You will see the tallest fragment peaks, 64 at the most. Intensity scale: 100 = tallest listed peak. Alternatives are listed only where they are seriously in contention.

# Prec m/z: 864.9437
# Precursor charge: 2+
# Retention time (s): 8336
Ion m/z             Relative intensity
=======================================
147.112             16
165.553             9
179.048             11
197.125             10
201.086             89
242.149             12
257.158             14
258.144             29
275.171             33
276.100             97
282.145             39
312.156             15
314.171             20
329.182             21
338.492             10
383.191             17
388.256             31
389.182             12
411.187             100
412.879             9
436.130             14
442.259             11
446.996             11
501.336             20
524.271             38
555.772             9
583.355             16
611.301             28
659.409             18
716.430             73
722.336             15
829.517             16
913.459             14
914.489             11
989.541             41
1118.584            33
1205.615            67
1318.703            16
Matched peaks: 147.112 y1, 201.086 internal-AE, 242.149 internal-IQ, 257.158 y2-H2O, 258.144 y2-NH3, 275.171 y2, 282.145 b3, 314.171 internal-AEL, 329.182 internal-IGSA, 383.191 a4, 388.256 y3, 411.187 b4, 501.336 y4, 524.271 b5, 611.301 b6, 659.409 y6, 716.430 y7, 722.336 b7-H2O, 829.517 y8, 989.541 y9, 1118.584 y10, 1205.615 y11, 1318.703 y12
Top hit: [Gln->pyro-Glu]-QVAELSEC[Carbamidomethyl]IGSALIQK
Match probability: 99%
Modifications: cyclisation to pyroglutamate on the N-terminus and carbamidomethylation on C8
Formula: C74H125N19O26S
Theoretical neutral mass: 1727.8764 Da
Mass error: -2.0 ppm
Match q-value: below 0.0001
Taxon: Homo sapiens
Order not shown by the fragments: Q1-A3, S11-A12

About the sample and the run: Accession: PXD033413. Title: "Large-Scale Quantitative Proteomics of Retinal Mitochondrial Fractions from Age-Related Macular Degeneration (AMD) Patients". Sample organism: Homo sapiens. Sample conditions: material: retinal pigment epithelium, organelle-enriched fraction; clinical group: no AMD (Minnesota Grading System stage 1). Digested with trypsin. Mass spectrometer used: Orbitrap Fusion Lumos.